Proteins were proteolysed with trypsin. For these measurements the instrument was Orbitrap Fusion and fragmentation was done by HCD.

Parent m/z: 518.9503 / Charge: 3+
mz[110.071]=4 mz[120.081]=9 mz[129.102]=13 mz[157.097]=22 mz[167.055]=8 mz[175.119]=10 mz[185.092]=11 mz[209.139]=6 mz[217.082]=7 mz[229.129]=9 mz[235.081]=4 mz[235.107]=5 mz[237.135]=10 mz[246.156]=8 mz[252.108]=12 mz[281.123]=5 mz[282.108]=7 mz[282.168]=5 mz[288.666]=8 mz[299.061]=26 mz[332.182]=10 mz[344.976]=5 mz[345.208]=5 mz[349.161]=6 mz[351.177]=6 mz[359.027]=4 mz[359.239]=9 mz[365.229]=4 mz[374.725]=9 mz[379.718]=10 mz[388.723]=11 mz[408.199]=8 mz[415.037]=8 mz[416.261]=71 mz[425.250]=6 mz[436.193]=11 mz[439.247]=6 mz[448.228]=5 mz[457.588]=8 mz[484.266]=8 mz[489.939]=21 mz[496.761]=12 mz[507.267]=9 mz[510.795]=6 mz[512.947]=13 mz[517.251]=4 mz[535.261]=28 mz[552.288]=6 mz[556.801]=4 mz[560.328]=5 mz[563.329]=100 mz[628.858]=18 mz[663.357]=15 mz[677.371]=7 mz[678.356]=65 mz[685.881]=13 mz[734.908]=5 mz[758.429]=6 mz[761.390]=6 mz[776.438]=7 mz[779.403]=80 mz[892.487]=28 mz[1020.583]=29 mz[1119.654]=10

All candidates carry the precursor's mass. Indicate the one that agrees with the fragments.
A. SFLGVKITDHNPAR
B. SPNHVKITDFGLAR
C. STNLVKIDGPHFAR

Option B. Counting the matched b and y ions gives 4 for A, 24 for B and 2 for C.

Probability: 99%
Fragment assignments:
- 110.071: imm. H
- 120.081: imm. F
- 157.097: a2
- 175.119: y1
- 185.092: b2
- 209.139: HV-CO internal
- 217.082: TD internal
- 229.129: y2-NH3
- 237.135: HV internal
- 246.156: y2
- 252.108: NH internal
- 281.123: b3-H2O
- 282.108: b3-NH3
- 282.168: y5^2+
- 332.182: b6^2+
- 349.161: PNH internal
- 351.177: NHV internal
- 359.239: y3
- 365.229: HVK internal
- 379.718: b7-H2O^2+
- 388.723: b7^2+
- 408.199: a4
- 416.261: y4
- 436.193: b4
- 439.247: b8^2+
- 448.228: PNHV internal
- 457.588: y12^3+
- 489.939: y13^3+
- 496.761: b9^2+
- 507.267: a5
- 510.795: y9^2+
- 512.947: prec-H2O^3+
- 517.251: b5-H2O
- 535.261: b5
- 560.328: y10^2+
- 563.329: y5
- 628.858: y11^2+
- 663.357: b6
- 677.371: y12-NH3^2+
- 678.356: y6
- 685.881: y12^2+
- 758.429: b7-H2O
- 761.390: y7-H2O
- 776.438: b7
- 779.403: y7
- 892.487: y8
- 1020.583: y9
- 1119.654: y10